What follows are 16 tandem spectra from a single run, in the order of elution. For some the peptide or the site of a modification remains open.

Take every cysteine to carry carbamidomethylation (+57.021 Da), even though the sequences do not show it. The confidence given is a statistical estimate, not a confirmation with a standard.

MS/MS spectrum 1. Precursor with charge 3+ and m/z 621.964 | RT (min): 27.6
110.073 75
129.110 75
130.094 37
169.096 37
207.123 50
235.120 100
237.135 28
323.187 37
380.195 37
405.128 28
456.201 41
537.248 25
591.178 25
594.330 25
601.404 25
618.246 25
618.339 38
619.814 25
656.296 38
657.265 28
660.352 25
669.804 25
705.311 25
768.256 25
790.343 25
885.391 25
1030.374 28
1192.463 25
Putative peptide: unknown

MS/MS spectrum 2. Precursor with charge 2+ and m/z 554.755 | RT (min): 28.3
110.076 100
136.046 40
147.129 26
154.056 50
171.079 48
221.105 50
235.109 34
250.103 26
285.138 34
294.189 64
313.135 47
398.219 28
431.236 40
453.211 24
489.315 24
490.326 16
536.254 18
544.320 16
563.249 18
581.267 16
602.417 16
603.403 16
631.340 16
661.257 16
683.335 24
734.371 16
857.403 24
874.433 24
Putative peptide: SM[+15.9949]QDSLHFK
Assignment confidence: 0.99
Labelled peaks:
110.076 100 unassigned
136.046 40 unassigned
147.129 26 unassigned
154.056 50 unassigned
171.079 48 unassigned
221.105 50 unassigned
235.109 34 unassigned
250.103 26 unassigned
285.138 34 unassigned
294.189 64 unassigned
313.135 47 unassigned
398.219 28 int(LHF)
431.236 40 y3
453.211 24 int(DSLH)
489.315 24 unassigned
490.326 16 unassigned
536.254 18 unassigned
544.320 16 y4
563.249 18 unassigned
581.267 16 unassigned
602.417 16 unassigned
603.403 16 unassigned
631.340 16 unassigned
661.257 16 unassigned
683.335 24 unassigned
734.371 16 unassigned
857.403 24 y7-NH3
874.433 24 y7

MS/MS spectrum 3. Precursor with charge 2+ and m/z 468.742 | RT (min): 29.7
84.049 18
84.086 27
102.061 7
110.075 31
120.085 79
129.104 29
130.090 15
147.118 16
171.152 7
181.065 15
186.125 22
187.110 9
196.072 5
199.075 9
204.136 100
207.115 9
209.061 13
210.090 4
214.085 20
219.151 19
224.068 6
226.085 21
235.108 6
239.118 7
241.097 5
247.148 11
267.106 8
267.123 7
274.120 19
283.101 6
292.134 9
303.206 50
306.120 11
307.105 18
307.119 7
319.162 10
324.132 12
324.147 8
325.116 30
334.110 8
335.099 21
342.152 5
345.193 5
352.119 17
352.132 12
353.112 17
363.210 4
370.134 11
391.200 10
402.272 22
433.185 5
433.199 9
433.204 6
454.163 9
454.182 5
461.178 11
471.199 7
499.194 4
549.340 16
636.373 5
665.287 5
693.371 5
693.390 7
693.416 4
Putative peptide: ENGSFVVGK
Assignment confidence: 0.99
Labelled peaks:
84.049 18 unassigned
84.086 27 unassigned
102.061 7 unassigned
110.075 31 unassigned
120.085 79 unassigned
129.104 29 y1-H2O
130.090 15 y1-NH3
147.118 16 y1
171.152 7 unassigned
181.065 15 unassigned
186.125 22 y2-H2O
187.110 9 y2-NH3
196.072 5 unassigned
199.075 9 unassigned
204.136 100 y2
207.115 9 unassigned
209.061 13 unassigned
210.090 4 unassigned
214.085 20 unassigned
219.151 19 unassigned
224.068 6 unassigned
226.085 21 b2-H2O
235.108 6 unassigned
239.118 7 unassigned
241.097 5 unassigned
247.148 11 unassigned
267.106 8 unassigned
267.123 7 unassigned
274.120 19 int(GSF-H2O)
283.101 6 b3-H2O
292.134 9 int(GSF)
303.206 50 y3
306.120 11 unassigned
307.105 18 unassigned
307.119 7 unassigned
319.162 10 unassigned
324.132 12 unassigned
324.147 8 unassigned
325.116 30 unassigned
334.110 8 unassigned
335.099 21 unassigned
342.152 5 unassigned
345.193 5 unassigned
352.119 17 unassigned
352.132 12 unassigned
353.112 17 unassigned
363.210 4 unassigned
370.134 11 b4-H2O
391.200 10 int(GSFV)
402.272 22 y4
433.185 5 unassigned
433.199 9 unassigned
433.204 6 unassigned
454.163 9 unassigned
454.182 5 unassigned
461.178 11 unassigned
471.199 7 unassigned
499.194 4 unassigned
549.340 16 y5
636.373 5 y6
665.287 5 unassigned
693.371 5 unassigned
693.390 7 y7
693.416 4 unassigned

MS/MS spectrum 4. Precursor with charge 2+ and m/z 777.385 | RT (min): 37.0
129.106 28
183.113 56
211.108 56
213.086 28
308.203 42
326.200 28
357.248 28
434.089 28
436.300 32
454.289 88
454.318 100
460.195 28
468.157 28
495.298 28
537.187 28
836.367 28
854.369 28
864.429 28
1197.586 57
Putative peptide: EVQPDSNASATPPIK
Assignment confidence: 0.60
Labelled peaks:
129.106 28 unassigned
183.113 56 unassigned
211.108 56 b2-H2O
213.086 28 unassigned
308.203 42 unassigned
326.200 28 unassigned
357.248 28 y3
434.089 28 unassigned
436.300 32 unassigned
454.289 88 y4
454.318 100 unassigned
460.195 28 unassigned
468.157 28 unassigned
495.298 28 unassigned
537.187 28 unassigned
836.367 28 unassigned
854.369 28 unassigned
864.429 28 unassigned
1197.586 57 b12

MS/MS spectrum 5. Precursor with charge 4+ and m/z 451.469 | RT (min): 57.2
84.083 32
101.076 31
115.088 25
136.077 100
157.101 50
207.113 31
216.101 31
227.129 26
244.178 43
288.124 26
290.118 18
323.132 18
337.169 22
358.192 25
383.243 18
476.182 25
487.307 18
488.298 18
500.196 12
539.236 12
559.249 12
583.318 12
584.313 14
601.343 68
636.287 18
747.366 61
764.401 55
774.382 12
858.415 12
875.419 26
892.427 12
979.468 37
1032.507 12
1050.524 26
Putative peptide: VGAYGSSMASQYNSRPK
Assignment confidence: 0.90
Labelled peaks:
84.083 32 immonium K-NH3
101.076 31 unassigned
115.088 25 unassigned
136.077 100 immonium Y
157.101 50 b2
207.113 31 unassigned
216.101 31 int(SQ)
227.129 26 unassigned
244.178 43 unassigned
288.124 26 unassigned
290.118 18 int(SMA)
323.132 18 unassigned
337.169 22 unassigned
358.192 25 unassigned
383.243 18 y3-NH3
476.182 25 unassigned
487.307 18 y4
488.298 18 unassigned
500.196 12 unassigned
539.236 12 unassigned
559.249 12 unassigned
583.318 12 y5-H2O
584.313 14 y5-NH3
601.343 68 y5
636.287 18 unassigned
747.366 61 y6-NH3
764.401 55 y6
774.382 12 unassigned
858.415 12 unassigned
875.419 26 y7-NH3
892.427 12 unassigned
979.468 37 y8
1032.507 12 y9-H2O
1050.524 26 y9

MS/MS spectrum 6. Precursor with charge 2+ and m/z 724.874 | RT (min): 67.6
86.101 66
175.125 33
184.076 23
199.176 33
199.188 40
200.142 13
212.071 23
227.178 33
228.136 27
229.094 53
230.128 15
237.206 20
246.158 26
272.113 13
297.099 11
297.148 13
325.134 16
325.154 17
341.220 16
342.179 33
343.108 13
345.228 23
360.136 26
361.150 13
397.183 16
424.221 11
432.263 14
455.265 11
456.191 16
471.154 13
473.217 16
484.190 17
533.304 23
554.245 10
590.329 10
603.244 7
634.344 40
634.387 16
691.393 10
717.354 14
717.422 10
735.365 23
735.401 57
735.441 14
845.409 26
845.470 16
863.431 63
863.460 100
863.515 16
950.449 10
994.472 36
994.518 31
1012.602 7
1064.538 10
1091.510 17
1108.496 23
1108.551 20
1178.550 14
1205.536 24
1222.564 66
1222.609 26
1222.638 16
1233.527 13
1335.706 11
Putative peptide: ILNNMQTTTSVAR
Assignment confidence: 0.99
Labelled peaks:
86.101 66 unassigned
175.125 33 y1
184.076 23 unassigned
199.176 33 a2
199.188 40 unassigned
200.142 13 unassigned
212.071 23 unassigned
227.178 33 b2
228.136 27 unassigned
229.094 53 unassigned
230.128 15 unassigned
237.206 20 unassigned
246.158 26 y2
272.113 13 unassigned
297.099 11 unassigned
297.148 13 unassigned
325.134 16 unassigned
325.154 17 unassigned
341.220 16 b3
342.179 33 int(LNN)
343.108 13 unassigned
345.228 23 y3
360.136 26 int(NNM)
361.150 13 unassigned
397.183 16 unassigned
424.221 11 unassigned
432.263 14 y4
455.265 11 b4
456.191 16 unassigned
471.154 13 unassigned
473.217 16 int(LNNM)
484.190 17 unassigned
533.304 23 y5
554.245 10 unassigned
590.329 10 unassigned
603.244 7 unassigned
634.344 40 y6
634.387 16 unassigned
691.393 10 unassigned
717.354 14 unassigned
717.422 10 unassigned
735.365 23 unassigned
735.401 57 y7
735.441 14 unassigned
845.409 26 unassigned
845.470 16 y8-H2O
863.431 63 unassigned
863.460 100 y8
863.515 16 unassigned
950.449 10 unassigned
994.472 36 unassigned
994.518 31 y9
1012.602 7 unassigned
1064.538 10 unassigned
1091.510 17 y10-NH3
1108.496 23 unassigned
1108.551 20 y10
1178.550 14 unassigned
1205.536 24 y11-NH3
1222.564 66 y11
1222.609 26 unassigned
1222.638 16 unassigned
1233.527 13 unassigned
1335.706 11 y12

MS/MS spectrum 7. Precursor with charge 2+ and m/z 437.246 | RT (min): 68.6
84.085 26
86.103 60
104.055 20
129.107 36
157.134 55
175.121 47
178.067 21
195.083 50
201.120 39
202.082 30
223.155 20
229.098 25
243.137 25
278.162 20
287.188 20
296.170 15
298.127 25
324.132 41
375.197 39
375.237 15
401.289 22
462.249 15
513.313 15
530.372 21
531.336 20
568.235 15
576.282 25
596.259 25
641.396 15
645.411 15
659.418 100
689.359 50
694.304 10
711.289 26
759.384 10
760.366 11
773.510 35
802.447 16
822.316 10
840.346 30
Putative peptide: ALLNSPMK
Assignment confidence: 0.99
Labelled peaks:
84.085 26 unassigned
86.103 60 unassigned
104.055 20 immonium M
129.107 36 unassigned
157.134 55 a2
175.121 47 unassigned
178.067 21 unassigned
195.083 50 unassigned
201.120 39 unassigned
202.082 30 unassigned
223.155 20 unassigned
229.098 25 unassigned
243.137 25 unassigned
278.162 20 y2
287.188 20 unassigned
296.170 15 unassigned
298.127 25 unassigned
324.132 41 unassigned
375.197 39 y3
375.237 15 unassigned
401.289 22 unassigned
462.249 15 y4
513.313 15 unassigned
530.372 21 unassigned
531.336 20 unassigned
568.235 15 unassigned
576.282 25 y5
596.259 25 unassigned
641.396 15 unassigned
645.411 15 unassigned
659.418 100 unassigned
689.359 50 y6
694.304 10 unassigned
711.289 26 unassigned
759.384 10 unassigned
760.366 11 unassigned
773.510 35 unassigned
802.447 16 y7
822.316 10 unassigned
840.346 30 unassigned

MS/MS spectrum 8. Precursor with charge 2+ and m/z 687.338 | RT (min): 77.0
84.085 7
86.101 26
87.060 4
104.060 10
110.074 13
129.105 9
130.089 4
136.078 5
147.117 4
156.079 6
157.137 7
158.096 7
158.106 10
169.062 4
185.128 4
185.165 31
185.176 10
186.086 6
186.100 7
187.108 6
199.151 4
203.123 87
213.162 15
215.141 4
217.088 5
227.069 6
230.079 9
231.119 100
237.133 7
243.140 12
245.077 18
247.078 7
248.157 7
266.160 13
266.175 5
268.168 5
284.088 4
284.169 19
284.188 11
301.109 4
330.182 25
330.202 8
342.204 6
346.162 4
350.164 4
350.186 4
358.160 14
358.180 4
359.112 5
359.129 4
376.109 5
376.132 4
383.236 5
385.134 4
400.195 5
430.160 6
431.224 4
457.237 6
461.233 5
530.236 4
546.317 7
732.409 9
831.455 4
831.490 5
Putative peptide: IANDEVSVYVHK
Assignment confidence: 0.90
Labelled peaks:
84.085 7 unassigned
86.101 26 unassigned
87.060 4 unassigned
104.060 10 unassigned
110.074 13 immonium H
129.105 9 y1-H2O
130.089 4 y1-NH3
136.078 5 immonium Y
147.117 4 y1
156.079 6 unassigned
157.137 7 a2
158.096 7 unassigned
158.106 10 unassigned
169.062 4 unassigned
185.128 4 b2
185.165 31 unassigned
185.176 10 unassigned
186.086 6 unassigned
186.100 7 unassigned
187.108 6 unassigned
199.151 4 unassigned
203.123 87 unassigned
213.162 15 unassigned
215.141 4 unassigned
217.088 5 unassigned
227.069 6 unassigned
230.079 9 unassigned
231.119 100 unassigned
237.133 7 unassigned
243.140 12 unassigned
245.077 18 unassigned
247.078 7 unassigned
248.157 7 unassigned
266.160 13 y2-H2O
266.175 5 unassigned
268.168 5 unassigned
284.088 4 unassigned
284.169 19 y2
284.188 11 unassigned
301.109 4 unassigned
330.182 25 unassigned
330.202 8 unassigned
342.204 6 unassigned
346.162 4 unassigned
350.164 4 unassigned
350.186 4 unassigned
358.160 14 unassigned
358.180 4 y6-NH3 2+
359.112 5 unassigned
359.129 4 unassigned
376.109 5 unassigned
376.132 4 unassigned
383.236 5 y3
385.134 4 unassigned
400.195 5 unassigned
430.160 6 unassigned
431.224 4 unassigned
457.237 6 unassigned
461.233 5 unassigned
530.236 4 unassigned
546.317 7 y4
732.409 9 y6
831.455 4 y7
831.490 5 unassigned

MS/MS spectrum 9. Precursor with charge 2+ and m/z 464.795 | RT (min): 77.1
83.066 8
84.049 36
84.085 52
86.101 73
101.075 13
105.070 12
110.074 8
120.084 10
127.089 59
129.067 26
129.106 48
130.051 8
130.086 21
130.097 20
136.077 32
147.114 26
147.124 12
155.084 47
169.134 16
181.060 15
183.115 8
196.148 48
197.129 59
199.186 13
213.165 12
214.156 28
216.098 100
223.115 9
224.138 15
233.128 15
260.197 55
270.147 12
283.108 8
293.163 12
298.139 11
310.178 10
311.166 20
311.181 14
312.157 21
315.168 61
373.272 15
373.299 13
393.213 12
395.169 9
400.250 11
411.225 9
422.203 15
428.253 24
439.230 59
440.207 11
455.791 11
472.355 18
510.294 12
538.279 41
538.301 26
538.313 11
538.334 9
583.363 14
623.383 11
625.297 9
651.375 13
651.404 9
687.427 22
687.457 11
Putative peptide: QISQVILK
Assignment confidence: 0.99
Labelled peaks:
83.066 8 unassigned
84.049 36 unassigned
84.085 52 unassigned
86.101 73 unassigned
101.075 13 unassigned
105.070 12 unassigned
110.074 8 unassigned
120.084 10 unassigned
127.089 59 unassigned
129.067 26 unassigned
129.106 48 y1-H2O
130.051 8 unassigned
130.086 21 y1-NH3
130.097 20 unassigned
136.077 32 unassigned
147.114 26 y1
147.124 12 unassigned
155.084 47 unassigned
169.134 16 unassigned
181.060 15 unassigned
183.115 8 unassigned
196.148 48 unassigned
197.129 59 unassigned
199.186 13 unassigned
213.165 12 unassigned
214.156 28 a2
216.098 100 unassigned
223.115 9 unassigned
224.138 15 b2-H2O
233.128 15 unassigned
260.197 55 y2
270.147 12 unassigned
283.108 8 unassigned
293.163 12 unassigned
298.139 11 unassigned
310.178 10 unassigned
311.166 20 b3-H2O
311.181 14 unassigned
312.157 21 b3-NH3
315.168 61 int(SQV)
373.272 15 y3
373.299 13 unassigned
393.213 12 unassigned
395.169 9 unassigned
400.250 11 unassigned
411.225 9 unassigned
422.203 15 unassigned
428.253 24 int(ISQV)
439.230 59 b4-H2O
440.207 11 b4-NH3
455.791 11 parent-H2O 2+
472.355 18 y4
510.294 12 unassigned
538.279 41 unassigned
538.301 26 b5-H2O
538.313 11 unassigned
538.334 9 unassigned
583.363 14 y5-NH3
623.383 11 unassigned
625.297 9 unassigned
651.375 13 b6-H2O
651.404 9 unassigned
687.427 22 y6
687.457 11 unassigned

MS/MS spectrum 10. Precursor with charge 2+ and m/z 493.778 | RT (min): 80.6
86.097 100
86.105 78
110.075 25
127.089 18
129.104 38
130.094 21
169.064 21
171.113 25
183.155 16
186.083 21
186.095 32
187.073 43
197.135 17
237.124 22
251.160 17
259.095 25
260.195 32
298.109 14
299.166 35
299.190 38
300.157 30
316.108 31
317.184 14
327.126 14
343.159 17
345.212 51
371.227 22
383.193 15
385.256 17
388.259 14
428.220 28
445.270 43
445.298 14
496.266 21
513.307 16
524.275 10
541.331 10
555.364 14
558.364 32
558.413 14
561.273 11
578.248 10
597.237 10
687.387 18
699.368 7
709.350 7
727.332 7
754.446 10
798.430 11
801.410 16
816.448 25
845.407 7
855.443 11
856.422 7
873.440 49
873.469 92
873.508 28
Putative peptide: IGEEIGQLK
Assignment confidence: 0.99
Labelled peaks:
86.097 100 immonium L/I
86.105 78 unassigned
110.075 25 unassigned
127.089 18 unassigned
129.104 38 y1-H2O
130.094 21 unassigned
169.064 21 unassigned
171.113 25 b2
183.155 16 unassigned
186.083 21 unassigned
186.095 32 unassigned
187.073 43 unassigned
197.135 17 unassigned
237.124 22 unassigned
251.160 17 unassigned
259.095 25 unassigned
260.195 32 y2
298.109 14 unassigned
299.166 35 unassigned
299.190 38 unassigned
300.157 30 b3
316.108 31 unassigned
317.184 14 unassigned
327.126 14 unassigned
343.159 17 unassigned
345.212 51 unassigned
371.227 22 y3-NH3
383.193 15 unassigned
385.256 17 unassigned
388.259 14 y3
428.220 28 int(EIGQ)
445.270 43 y4
445.298 14 unassigned
496.266 21 unassigned
513.307 16 unassigned
524.275 10 b5-H2O
541.331 10 y5-NH3
555.364 14 unassigned
558.364 32 y5
558.413 14 unassigned
561.273 11 unassigned
578.248 10 unassigned
597.237 10 unassigned
687.387 18 unassigned
699.368 7 unassigned
709.350 7 b7-H2O
727.332 7 unassigned
754.446 10 unassigned
798.430 11 y7-H2O
801.410 16 unassigned
816.448 25 y7
845.407 7 unassigned
855.443 11 y8-H2O
856.422 7 unassigned
873.440 49 unassigned
873.469 92 y8
873.508 28 unassigned

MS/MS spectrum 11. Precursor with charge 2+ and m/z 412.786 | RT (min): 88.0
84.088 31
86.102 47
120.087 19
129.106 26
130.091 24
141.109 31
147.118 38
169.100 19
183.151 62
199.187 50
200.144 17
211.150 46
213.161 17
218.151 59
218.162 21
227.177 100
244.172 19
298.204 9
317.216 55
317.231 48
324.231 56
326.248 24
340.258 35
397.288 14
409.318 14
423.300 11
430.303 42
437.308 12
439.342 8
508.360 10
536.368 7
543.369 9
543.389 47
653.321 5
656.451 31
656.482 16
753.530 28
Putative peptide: APILIVAK
Assignment confidence: 0.95
Labelled peaks:
84.088 31 unassigned
86.102 47 unassigned
120.087 19 unassigned
129.106 26 y1-H2O
130.091 24 y1-NH3
141.109 31 unassigned
147.118 38 y1
169.100 19 b2
183.151 62 unassigned
199.187 50 unassigned
200.144 17 y2-H2O
211.150 46 unassigned
213.161 17 unassigned
218.151 59 y2
218.162 21 unassigned
227.177 100 unassigned
244.172 19 unassigned
298.204 9 unassigned
317.216 55 y3
317.231 48 unassigned
324.231 56 int(PIL)
326.248 24 int(LIV)
340.258 35 int(ILI)
397.288 14 int(LIVA)
409.318 14 unassigned
423.300 11 unassigned
430.303 42 y4
437.308 12 unassigned
439.342 8 unassigned
508.360 10 b5
536.368 7 unassigned
543.369 9 unassigned
543.389 47 y5
653.321 5 unassigned
656.451 31 unassigned
656.482 16 y6
753.530 28 y7

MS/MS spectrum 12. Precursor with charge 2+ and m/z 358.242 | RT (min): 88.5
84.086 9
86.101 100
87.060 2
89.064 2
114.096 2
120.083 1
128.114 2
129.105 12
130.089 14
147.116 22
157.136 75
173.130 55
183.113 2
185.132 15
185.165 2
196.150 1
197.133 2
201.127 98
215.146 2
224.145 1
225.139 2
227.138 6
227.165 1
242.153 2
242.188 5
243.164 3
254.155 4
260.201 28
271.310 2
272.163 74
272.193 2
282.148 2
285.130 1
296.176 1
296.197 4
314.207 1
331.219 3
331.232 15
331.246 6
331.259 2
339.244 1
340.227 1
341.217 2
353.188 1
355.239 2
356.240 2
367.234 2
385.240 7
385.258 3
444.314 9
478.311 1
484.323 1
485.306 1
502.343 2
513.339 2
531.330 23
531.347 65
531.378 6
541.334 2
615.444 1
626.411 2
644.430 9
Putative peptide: AISLAIK
Assignment confidence: 0.90
Competing matches: ALSLALK (prob. 0.10)
The sequence fits with Ile and with Leu.
Labelled peaks, taking the likeliest candidate:
84.086 9 unassigned
86.101 100 unassigned
87.060 2 unassigned
89.064 2 unassigned
114.096 2 unassigned
120.083 1 unassigned
128.114 2 unassigned
129.105 12 unassigned
130.089 14 y1-NH3
147.116 22 y1
157.136 75 a2
173.130 55 int(IS-CO)
183.113 2 int(IS-H2O)
185.132 15 b2
185.165 2 unassigned
196.150 1 unassigned
197.133 2 unassigned
201.127 98 int(IS)
215.146 2 unassigned
224.145 1 unassigned
225.139 2 unassigned
227.138 6 unassigned
227.165 1 unassigned
242.153 2 unassigned
242.188 5 y2-H2O
243.164 3 y2-NH3
254.155 4 b3-H2O
260.201 28 y2
271.310 2 unassigned
272.163 74 b3
272.193 2 unassigned
282.148 2 unassigned
285.130 1 unassigned
296.176 1 unassigned
296.197 4 unassigned
314.207 1 y3-NH3
331.219 3 unassigned
331.232 15 y3
331.246 6 unassigned
331.259 2 unassigned
339.244 1 unassigned
340.227 1 unassigned
341.217 2 unassigned
353.188 1 unassigned
355.239 2 unassigned
356.240 2 unassigned
367.234 2 b4-H2O
385.240 7 b4
385.258 3 unassigned
444.314 9 y4
478.311 1 unassigned
484.323 1 unassigned
485.306 1 unassigned
502.343 2 unassigned
513.339 2 y5-H2O
531.330 23 unassigned
531.347 65 y5
531.378 6 unassigned
541.334 2 unassigned
615.444 1 unassigned
626.411 2 y6-H2O
644.430 9 y6

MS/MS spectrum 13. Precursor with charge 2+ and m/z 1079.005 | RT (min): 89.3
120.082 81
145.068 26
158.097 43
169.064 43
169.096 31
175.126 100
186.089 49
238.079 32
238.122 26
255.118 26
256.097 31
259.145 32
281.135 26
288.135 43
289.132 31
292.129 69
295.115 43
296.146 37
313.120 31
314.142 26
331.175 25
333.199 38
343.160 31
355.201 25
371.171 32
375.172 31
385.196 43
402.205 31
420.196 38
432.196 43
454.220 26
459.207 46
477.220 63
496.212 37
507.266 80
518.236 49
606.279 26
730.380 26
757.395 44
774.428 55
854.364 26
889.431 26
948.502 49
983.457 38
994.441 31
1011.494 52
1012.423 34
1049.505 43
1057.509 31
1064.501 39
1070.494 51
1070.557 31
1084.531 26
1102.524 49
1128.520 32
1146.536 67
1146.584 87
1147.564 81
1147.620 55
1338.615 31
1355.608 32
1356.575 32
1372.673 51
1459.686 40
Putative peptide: GQSGFFGSSRPTSSPAVSSGTR
Assignment confidence: 0.90
Labelled peaks:
120.082 81 immonium F
145.068 26 unassigned
158.097 43 a2
169.064 43 b2-NH3
169.096 31 unassigned
175.126 100 y1
186.089 49 b2
238.079 32 unassigned
238.122 26 unassigned
255.118 26 b3-H2O
256.097 31 b3-NH3
259.145 32 y2-NH3
281.135 26 unassigned
288.135 43 unassigned
289.132 31 unassigned
292.129 69 unassigned
295.115 43 unassigned
296.146 37 unassigned
313.120 31 b4-NH3
314.142 26 unassigned
331.175 25 int(SSR)
333.199 38 y3
343.160 31 unassigned
355.201 25 int(SPAV)
371.171 32 unassigned
375.172 31 unassigned
385.196 43 unassigned
402.205 31 y4-H2O
420.196 38 int(QSGF)
432.196 43 unassigned
454.220 26 unassigned
459.207 46 b5-H2O
477.220 63 b5
496.212 37 unassigned
507.266 80 y5
518.236 49 unassigned
606.279 26 b6-H2O
730.380 26 y15-NH3 2+
757.395 44 y8-NH3
774.428 55 y8
854.364 26 unassigned
889.431 26 unassigned
948.502 49 y10
983.457 38 b21-NH3 2+
994.441 31 b10-NH3
1011.494 52 b10
1012.423 34 unassigned
1049.505 43 y11
1057.509 31 unassigned
1064.501 39 unassigned
1070.494 51 parent-NH3 2+
1070.557 31 unassigned
1084.531 26 unassigned
1102.524 49 unassigned
1128.520 32 unassigned
1146.536 67 unassigned
1146.584 87 y12
1147.564 81 unassigned
1147.620 55 unassigned
1338.615 31 unassigned
1355.608 32 unassigned
1356.575 32 unassigned
1372.673 51 y14-NH3
1459.686 40 y15-NH3

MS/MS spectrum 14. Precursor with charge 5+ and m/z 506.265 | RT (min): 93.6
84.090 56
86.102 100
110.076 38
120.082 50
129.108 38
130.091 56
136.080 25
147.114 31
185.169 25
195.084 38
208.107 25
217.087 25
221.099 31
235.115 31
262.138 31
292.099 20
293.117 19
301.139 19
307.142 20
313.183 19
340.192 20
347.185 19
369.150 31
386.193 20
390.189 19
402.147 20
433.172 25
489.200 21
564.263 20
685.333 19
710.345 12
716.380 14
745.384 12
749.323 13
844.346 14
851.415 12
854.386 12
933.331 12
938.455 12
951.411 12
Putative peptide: unknown

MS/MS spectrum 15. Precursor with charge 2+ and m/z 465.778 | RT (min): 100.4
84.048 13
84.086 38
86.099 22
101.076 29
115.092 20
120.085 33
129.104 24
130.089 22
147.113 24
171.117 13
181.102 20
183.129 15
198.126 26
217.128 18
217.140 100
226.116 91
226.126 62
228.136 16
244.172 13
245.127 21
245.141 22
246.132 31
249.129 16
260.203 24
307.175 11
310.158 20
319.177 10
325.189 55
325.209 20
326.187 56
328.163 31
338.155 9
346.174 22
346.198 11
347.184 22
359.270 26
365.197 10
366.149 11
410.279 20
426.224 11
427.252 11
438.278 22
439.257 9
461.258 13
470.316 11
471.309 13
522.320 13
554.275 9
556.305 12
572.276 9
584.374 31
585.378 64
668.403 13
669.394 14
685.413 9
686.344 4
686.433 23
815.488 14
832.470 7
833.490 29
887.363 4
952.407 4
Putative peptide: PFTPQVLK with an M+1 precursor
Assignment confidence: 0.90
Labelled peaks:
84.048 13 unassigned
84.086 38 unassigned
86.099 22 immonium L/I
101.076 29 unassigned
115.092 20 unassigned
120.085 33 unassigned
129.104 24 y1-H2O
130.089 22 y1-NH3
147.113 24 y1
171.117 13 unassigned
181.102 20 unassigned
183.129 15 unassigned
198.126 26 unassigned
217.128 18 a2
217.140 100 unassigned
226.116 91 unassigned
226.126 62 unassigned
228.136 16 unassigned
244.172 13 y4 2+
245.127 21 b2
245.141 22 unassigned
246.132 31 unassigned
249.129 16 unassigned
260.203 24 y2
307.175 11 unassigned
310.158 20 unassigned
319.177 10 unassigned
325.189 55 int(PQV)
325.209 20 unassigned
326.187 56 unassigned
328.163 31 b3-H2O
338.155 9 unassigned
346.174 22 b3
346.198 11 unassigned
347.184 22 unassigned
359.270 26 y3
365.197 10 unassigned
366.149 11 unassigned
410.279 20 unassigned
426.224 11 unassigned
427.252 11 unassigned
438.278 22 unassigned
439.257 9 unassigned
461.258 13 unassigned
470.316 11 y4-NH3
471.309 13 unassigned
522.320 13 unassigned
554.275 9 b5-NH3
556.305 12 unassigned
572.276 9 unassigned
584.374 31 y5
585.378 64 y5 isotope
668.403 13 y6-NH3
669.394 14 unassigned
685.413 9 y6
686.344 4 unassigned
686.433 23 unassigned
815.488 14 y7-NH3
832.470 7 y7
833.490 29 unassigned
887.363 4 unassigned
952.407 4 unassigned

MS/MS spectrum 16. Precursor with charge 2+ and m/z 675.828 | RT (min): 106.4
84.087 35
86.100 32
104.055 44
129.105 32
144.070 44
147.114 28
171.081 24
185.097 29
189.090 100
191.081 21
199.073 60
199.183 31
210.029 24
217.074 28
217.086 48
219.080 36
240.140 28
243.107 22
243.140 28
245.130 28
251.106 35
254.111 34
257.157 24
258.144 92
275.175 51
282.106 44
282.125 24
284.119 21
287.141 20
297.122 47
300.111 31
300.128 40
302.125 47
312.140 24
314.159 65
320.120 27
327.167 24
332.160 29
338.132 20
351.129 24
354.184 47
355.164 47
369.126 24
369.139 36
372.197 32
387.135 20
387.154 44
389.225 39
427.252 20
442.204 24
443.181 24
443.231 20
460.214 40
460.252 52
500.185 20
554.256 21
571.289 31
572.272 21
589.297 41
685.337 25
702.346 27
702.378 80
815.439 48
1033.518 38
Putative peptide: DTTSMLIEANQK
Assignment confidence: 0.99
Labelled peaks:
84.087 35 unassigned
86.100 32 unassigned
104.055 44 immonium M
129.105 32 y1-H2O
144.070 44 unassigned
147.114 28 y1
171.081 24 unassigned
185.097 29 unassigned
189.090 100 a2
191.081 21 unassigned
199.073 60 b2-H2O
199.183 31 unassigned
210.029 24 unassigned
217.074 28 unassigned
217.086 48 b2
219.080 36 int(SM)
240.140 28 unassigned
243.107 22 int(NQ)
243.140 28 int(IE)
245.130 28 int(ML)
251.106 35 unassigned
254.111 34 unassigned
257.157 24 y2-H2O
258.144 92 y2-NH3
275.175 51 y2
282.106 44 unassigned
282.125 24 unassigned
284.119 21 unassigned
287.141 20 unassigned
297.122 47 unassigned
300.111 31 b3-H2O
300.128 40 unassigned
302.125 47 unassigned
312.140 24 unassigned
314.159 65 int(SML-H2O)
320.120 27 unassigned
327.167 24 unassigned
332.160 29 int(SML)
338.132 20 unassigned
351.129 24 unassigned
354.184 47 unassigned
355.164 47 unassigned
369.126 24 unassigned
369.139 36 unassigned
372.197 32 y3-NH3
387.135 20 unassigned
387.154 44 b4-H2O
389.225 39 y3
427.252 20 int(LIEA)
442.204 24 unassigned
443.181 24 unassigned
443.231 20 y4-NH3
460.214 40 unassigned
460.252 52 y4
500.185 20 unassigned
554.256 21 unassigned
571.289 31 y5-H2O
572.272 21 y5-NH3
589.297 41 y5
685.337 25 y6-NH3
702.346 27 unassigned
702.378 80 y6
815.439 48 y7
1033.518 38 y9

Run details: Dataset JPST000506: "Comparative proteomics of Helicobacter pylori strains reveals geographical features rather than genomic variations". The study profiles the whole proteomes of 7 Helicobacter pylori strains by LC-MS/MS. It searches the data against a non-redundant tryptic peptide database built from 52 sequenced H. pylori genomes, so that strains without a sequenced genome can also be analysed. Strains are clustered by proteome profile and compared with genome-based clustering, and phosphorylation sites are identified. Recorded for this sample: organism: Helicobacter pylori. Digest: trypsin.